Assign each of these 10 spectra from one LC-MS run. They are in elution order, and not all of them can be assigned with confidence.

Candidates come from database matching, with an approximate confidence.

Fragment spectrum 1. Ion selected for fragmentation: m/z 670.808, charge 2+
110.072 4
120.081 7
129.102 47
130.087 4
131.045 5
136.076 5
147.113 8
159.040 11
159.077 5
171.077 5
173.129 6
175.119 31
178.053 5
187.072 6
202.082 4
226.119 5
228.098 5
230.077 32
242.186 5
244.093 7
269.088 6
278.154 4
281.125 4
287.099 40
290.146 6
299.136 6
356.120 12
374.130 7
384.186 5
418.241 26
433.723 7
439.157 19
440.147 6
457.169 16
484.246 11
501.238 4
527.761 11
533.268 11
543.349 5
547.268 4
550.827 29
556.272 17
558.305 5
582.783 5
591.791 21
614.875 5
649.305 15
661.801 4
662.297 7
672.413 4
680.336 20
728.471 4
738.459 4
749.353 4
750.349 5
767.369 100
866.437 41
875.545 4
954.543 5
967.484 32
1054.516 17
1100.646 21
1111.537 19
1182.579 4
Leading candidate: (carb)-DAGSTVSFDKDR (0.90)
Monoisotopic mass: 1339.6004 Da
From protein: SHSP domain-containing protein (GEV33_012672, A0A8J6H942)
Precursor neutral mass: 1339.601 Da
Peak annotations:
120.081 → immonium F
131.045 → a1
159.040 → b1
175.119 → y1
202.082 → a2
230.077 → b2
269.088 → b3-H2O
287.099 → b3
290.146 → y2
356.120 → b4-H2O
374.130 → b4
384.186 → y6++
418.241 → y3
433.723 → y7++
457.169 → b5-H2O
484.246 → y8++
527.761 → y9++
533.268 → y4
547.268 → y10-H2O++
556.272 → y10++
582.783 → y11-H2O++
591.791 → y11++
661.801 → prec-H2O++
662.297 → prec-NH3++
680.336 → y5
749.353 → y6-H2O
750.349 → y6-NH3
767.369 → y6
866.437 → y7
967.484 → y8
1054.516 → y9
1111.537 → y10
1182.579 → y11

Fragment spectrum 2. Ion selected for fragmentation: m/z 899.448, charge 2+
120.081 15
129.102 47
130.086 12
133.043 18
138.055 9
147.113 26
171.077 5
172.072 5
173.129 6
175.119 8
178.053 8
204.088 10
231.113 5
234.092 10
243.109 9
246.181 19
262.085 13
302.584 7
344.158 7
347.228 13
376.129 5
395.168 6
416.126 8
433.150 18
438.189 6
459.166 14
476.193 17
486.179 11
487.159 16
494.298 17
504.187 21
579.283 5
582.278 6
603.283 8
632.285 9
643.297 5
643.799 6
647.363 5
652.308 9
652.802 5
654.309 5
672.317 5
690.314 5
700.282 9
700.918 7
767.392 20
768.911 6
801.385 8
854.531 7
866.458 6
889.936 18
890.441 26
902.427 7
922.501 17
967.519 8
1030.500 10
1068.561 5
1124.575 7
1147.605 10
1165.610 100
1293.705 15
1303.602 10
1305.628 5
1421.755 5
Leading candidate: C(cam)TNGAKPTTVGSEFTVK at M+1 (0.99)
Monoisotopic mass: 1795.8774 Da
From protein: Apolipophorin (GEV33_014302, A0A8J6LD42)
Precursor neutral mass: 1796.881 Da (M+1 peak)
Peak annotations:
120.081 → immonium F
129.102 → y1-H2O
130.086 → y1-NH3
133.043 → a1
147.113 → y1
172.072 → int(NG)
234.092 → a2
243.109 → int(NGA)
246.181 → y2
262.085 → b2
344.158 → int(TNGA)
347.228 → y3
376.129 → b3
416.126 → b4-NH3
433.150 → b4
476.193 → a5
486.179 → b5-H2O
487.159 → b5-NH3
494.298 → y4
504.187 → b5
632.285 → b6
643.297 → b13-H2O++
643.799 → b13-H2O++ M+1
647.363 → y12++
652.308 → b13++
767.392 → y7
866.458 → y8
889.936 → prec-H2O++
890.441 → prec-NH3++
967.519 → y9
1030.500 → b10
1068.561 → y10
1147.605 → y11-H2O
1165.610 → y11
1293.705 → y12
1303.602 → b13
1421.755 → y14

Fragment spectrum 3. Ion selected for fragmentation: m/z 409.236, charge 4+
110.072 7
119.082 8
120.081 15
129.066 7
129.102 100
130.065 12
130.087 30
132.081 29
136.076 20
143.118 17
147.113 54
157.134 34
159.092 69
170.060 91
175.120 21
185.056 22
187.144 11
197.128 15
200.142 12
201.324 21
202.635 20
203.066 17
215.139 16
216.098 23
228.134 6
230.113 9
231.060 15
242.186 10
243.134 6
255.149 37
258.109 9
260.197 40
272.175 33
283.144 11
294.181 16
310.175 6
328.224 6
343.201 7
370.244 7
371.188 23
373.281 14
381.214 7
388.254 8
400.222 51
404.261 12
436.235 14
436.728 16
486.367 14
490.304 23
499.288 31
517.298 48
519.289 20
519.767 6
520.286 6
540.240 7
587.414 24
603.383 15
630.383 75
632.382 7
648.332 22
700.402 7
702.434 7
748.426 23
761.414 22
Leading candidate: IKVSLTTQ(deam)LEDTKR at M+1 (0.55)
Precursor neutral mass: 1632.915 Da (M+1 peak)
Peak annotations:
175.120 → y1
202.635 → y3++
242.186 → b2
381.214 → y6++
404.261 → y3
436.728 → y7-H2O++
519.289 → y4
648.332 → y5
761.414 → y6

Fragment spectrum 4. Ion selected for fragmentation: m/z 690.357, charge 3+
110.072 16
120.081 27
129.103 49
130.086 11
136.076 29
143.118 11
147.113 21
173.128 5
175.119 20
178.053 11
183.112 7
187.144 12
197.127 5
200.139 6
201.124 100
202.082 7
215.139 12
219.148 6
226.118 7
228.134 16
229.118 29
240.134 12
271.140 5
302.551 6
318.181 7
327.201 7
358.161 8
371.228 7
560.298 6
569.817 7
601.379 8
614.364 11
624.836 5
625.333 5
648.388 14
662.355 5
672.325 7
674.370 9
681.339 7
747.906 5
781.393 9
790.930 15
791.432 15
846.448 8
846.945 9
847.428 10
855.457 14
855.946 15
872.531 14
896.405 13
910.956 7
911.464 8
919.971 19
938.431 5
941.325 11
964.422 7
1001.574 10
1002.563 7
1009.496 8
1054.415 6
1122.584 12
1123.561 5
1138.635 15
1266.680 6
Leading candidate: DLEESNIQHEGTLANLRK at M+2 (0.99)
Monoisotopic mass: 2066.0392 Da
From protein: Myosin heavy chain, muscle (GEV33_005107, A0A8J6HQ90)
Precursor neutral mass: 2068.049 Da (M+2 peak)
Peak annotations:
110.072 → immonium H
129.103 → y1-H2O
130.086 → y1-NH3
147.113 → y1
187.144 → int(TL-CO)
197.127 → int(TL-H2O)
200.139 → y3-NH3++
201.124 → a2
202.082 → int(SN)
215.139 → int(TL)
228.134 → int(NI)
229.118 → b2
358.161 → b3
569.817 → y10++
601.379 → y5
625.333 → y11-NH3++
790.930 → y14++
791.432 → y14++ M+1
846.448 → y15-H2O++
846.945 → y15-NH3++
855.457 → y15++
872.531 → y8
911.464 → y16-NH3++
919.971 → y16++
1001.574 → y9
1138.635 → y10

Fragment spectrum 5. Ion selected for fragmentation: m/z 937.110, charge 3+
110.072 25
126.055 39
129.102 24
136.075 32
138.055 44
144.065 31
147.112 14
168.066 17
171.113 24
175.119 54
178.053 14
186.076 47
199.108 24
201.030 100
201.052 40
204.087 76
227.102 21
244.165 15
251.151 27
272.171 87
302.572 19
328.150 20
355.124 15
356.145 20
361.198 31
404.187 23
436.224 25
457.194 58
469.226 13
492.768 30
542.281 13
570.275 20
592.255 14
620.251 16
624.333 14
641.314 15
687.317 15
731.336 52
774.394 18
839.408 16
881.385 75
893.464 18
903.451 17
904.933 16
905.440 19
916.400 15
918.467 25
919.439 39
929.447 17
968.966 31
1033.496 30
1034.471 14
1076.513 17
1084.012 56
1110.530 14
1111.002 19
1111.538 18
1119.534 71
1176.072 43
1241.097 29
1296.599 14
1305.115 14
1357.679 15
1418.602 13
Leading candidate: TPEEIATEQGVNVSSLRDPQHDNDR at M+2 (0.99)
Monoisotopic mass: 2806.3118 Da
From protein: glutamine--tRNA ligase (GEV33_008428, A0A8J6HGN2)
Precursor neutral mass: 2808.308 Da (M+2 peak)
Peak annotations:
110.072 → immonium H
171.113 → a2
175.119 → y1
199.108 → b2
328.150 → b3
356.145 → int(PEE)
404.187 → y3
457.194 → b4
542.281 → a5
570.275 → b5
641.314 → b6
881.385 → y7
904.933 → y16++
905.440 → y16++ M+1
968.966 → y17++
1033.496 → y18++
1084.012 → y19++
1110.530 → y20-H2O++
1119.534 → y20++
1176.072 → y21++
1296.599 → y23-NH3++
1305.115 → y23++

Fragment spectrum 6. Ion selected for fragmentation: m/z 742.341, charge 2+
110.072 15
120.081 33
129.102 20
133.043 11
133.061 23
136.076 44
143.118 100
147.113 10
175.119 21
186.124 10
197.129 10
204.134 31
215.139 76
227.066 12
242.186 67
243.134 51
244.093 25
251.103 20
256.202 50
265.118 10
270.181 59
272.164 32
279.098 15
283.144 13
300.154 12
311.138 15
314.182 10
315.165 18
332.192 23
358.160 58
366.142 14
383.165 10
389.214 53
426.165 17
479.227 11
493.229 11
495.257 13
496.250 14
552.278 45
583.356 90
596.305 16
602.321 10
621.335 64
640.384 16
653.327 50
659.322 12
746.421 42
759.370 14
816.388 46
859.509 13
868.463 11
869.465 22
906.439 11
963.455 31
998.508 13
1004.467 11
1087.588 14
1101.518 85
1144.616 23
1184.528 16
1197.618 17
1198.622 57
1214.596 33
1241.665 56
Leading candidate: LEDYFYTYGQK(cam) (0.25)
Precursor neutral mass: 1482.667 Da
Peak annotations:
120.081 → immonium F
136.076 → immonium Y
186.124 → y1-H2O
204.134 → y1
215.139 → a2
243.134 → b2
314.182 → y2-H2O
315.165 → y2-NH3
332.192 → y2
358.160 → b3
389.214 → y3
426.165 → int(DYF)
552.278 → y4
653.327 → y5
816.388 → y6
963.455 → y7

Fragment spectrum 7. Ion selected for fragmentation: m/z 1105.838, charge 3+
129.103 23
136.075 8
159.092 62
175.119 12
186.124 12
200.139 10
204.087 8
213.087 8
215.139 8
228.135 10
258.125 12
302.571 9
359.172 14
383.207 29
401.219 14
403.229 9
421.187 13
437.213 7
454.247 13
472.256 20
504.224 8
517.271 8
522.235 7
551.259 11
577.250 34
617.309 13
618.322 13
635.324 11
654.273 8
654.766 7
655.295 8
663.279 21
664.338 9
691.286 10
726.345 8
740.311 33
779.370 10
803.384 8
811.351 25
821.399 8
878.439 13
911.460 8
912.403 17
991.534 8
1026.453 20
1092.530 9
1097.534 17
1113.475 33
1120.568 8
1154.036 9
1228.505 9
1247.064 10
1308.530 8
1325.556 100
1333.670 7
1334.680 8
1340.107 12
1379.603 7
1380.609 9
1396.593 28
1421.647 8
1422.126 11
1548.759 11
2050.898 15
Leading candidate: LTWAYWADAGKPTVNNEAPDSNTAYGNC(cam)AR at M+2 (0.99)
Monoisotopic mass: 3312.4894 Da
Precursor neutral mass: 3314.492 Da (M+2 peak)
Peak annotations:
136.075 → immonium Y
159.092 → immonium W
175.119 → y1
186.124 → int(GK)
213.087 → int(PD)
215.139 → b2
258.125 → int(WA)
359.172 → int(TWA)
383.207 → b3-H2O
401.219 → b3
421.187 → int(WAY)
454.247 → b4-H2O
472.256 → b4
522.235 → int(TWAY)
577.250 → y5
617.309 → b5-H2O
635.324 → b5
654.273 → y12-H2O++
654.766 → y12-NH3++
663.279 → y12++
740.311 → y6
803.384 → b6-H2O
811.351 → y7
821.399 → b6
912.403 → y8
1026.453 → y9
1113.475 → y10
1154.036 → y22++
1228.505 → y11
1247.064 → y24++
1308.530 → y12-NH3
1325.556 → y12
1340.107 → y25++
1396.593 → y13
1421.647 → y26++
2050.898 → y19

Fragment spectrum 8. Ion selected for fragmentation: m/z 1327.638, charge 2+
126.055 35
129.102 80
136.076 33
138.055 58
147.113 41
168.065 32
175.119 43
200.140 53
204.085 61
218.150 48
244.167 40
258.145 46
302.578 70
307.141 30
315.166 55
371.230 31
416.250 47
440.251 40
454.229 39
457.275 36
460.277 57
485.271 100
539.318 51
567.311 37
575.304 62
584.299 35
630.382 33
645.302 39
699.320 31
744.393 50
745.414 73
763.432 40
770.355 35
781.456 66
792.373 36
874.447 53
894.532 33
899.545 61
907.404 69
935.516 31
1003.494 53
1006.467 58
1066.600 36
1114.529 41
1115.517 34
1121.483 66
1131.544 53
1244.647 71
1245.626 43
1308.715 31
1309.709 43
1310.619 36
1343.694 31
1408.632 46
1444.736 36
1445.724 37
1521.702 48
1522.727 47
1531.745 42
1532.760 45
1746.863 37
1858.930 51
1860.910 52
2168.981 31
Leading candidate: KADAVC(cam)FDVDSTVIQEEGIDELAK at M+2 (0.75); else KADAVC(cam)FDVDSTVIQ(deam)EEGIDELAK at M+1 (0.25)
A deamidated peptide is hard to tell from a heavier isotope of the unmodified one.
From protein: Protein-L-isoaspartate(D-aspartate) O-methyltransferase (GEV33_011710, A0A8J6HA86)
Precursor neutral mass: 2653.261 Da (M+2 peak)
Peak annotations under the best match:
129.102 → y1-H2O
147.113 → y1
200.140 → b2
218.150 → y2
315.166 → b3
457.275 → a5
460.277 → y4
485.271 → b5
575.304 → y5
645.302 → b6
745.414 → y7
792.373 → b7
874.447 → y8
907.404 → b8
1003.494 → y9
1006.467 → b9
1114.529 → y10-NH3
1121.483 → b10
1131.544 → y10
1244.647 → y11
1343.694 → y12
1408.632 → b13
1444.736 → y13
1521.702 → b14
1860.910 → y17

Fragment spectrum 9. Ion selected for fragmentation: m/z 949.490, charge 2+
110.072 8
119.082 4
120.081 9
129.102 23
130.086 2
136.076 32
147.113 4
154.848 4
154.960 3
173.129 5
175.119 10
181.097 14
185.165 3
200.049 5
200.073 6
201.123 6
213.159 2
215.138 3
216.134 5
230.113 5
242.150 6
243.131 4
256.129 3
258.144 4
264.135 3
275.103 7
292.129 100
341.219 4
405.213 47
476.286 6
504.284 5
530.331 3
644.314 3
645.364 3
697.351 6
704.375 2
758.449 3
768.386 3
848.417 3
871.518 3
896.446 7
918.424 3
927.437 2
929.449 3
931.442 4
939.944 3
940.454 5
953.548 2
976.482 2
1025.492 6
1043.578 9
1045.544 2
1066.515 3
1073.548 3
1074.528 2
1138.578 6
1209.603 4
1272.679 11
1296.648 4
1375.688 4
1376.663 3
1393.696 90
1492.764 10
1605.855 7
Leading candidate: YQIVPSALEQYETSLR at M+1 (0.99)
Monoisotopic mass: 1895.9629 Da
Precursor neutral mass: 1896.965 Da (M+1 peak)
Peak annotations:
136.076 → immonium Y
173.129 → int(SL-CO)
175.119 → y1
185.165 → int(IV-CO)
201.123 → int(SL)
213.159 → int(IV)
242.150 → int(QI)
256.129 → int(PSA)
264.135 → a2
275.103 → b2-NH3
292.129 → b2
341.219 → int(QIV)
405.213 → b3
476.286 → y4
504.284 → b4
697.351 → y12++
768.386 → y6
896.446 → y7
1025.492 → y8
1138.578 → y9
1209.603 → y10
1296.648 → y11
1375.688 → y12-H2O
1376.663 → y12-NH3
1393.696 → y12
1492.764 → y13
1605.855 → y14

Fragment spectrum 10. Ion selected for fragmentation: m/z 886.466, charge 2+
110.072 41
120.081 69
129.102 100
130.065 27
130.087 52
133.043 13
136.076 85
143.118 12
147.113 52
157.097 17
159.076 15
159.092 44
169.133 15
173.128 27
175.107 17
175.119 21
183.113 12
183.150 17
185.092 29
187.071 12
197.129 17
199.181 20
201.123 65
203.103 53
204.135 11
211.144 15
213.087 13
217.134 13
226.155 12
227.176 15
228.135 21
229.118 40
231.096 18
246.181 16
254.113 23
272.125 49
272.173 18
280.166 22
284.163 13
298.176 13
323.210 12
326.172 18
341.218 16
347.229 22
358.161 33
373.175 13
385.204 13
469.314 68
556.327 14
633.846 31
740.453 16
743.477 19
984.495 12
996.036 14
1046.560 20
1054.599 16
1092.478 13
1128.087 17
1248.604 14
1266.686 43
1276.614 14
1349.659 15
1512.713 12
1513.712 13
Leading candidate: DIEFPN(deam)GSGIALGNIPR at M+1 (0.70)
Precursor neutral mass: 1770.917 Da (M+1 peak)
Peak annotations:
120.081 → immonium F
175.119 → y1
201.123 → a2
229.118 → b2
272.173 → y2
358.161 → b3
556.327 → y5
633.846 → y13++
740.453 → y7
1054.599 → y11
1266.686 → y13

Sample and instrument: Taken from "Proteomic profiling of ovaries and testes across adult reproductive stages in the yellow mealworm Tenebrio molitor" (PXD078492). organism=Tenebrio molitor. Conditions of this sample: material: ovary; time: 1 days post-eclosion. Protein cleavage by trypsin. Peptides were fragmented with HCD and the spectra were recorded on Q Exactive HF.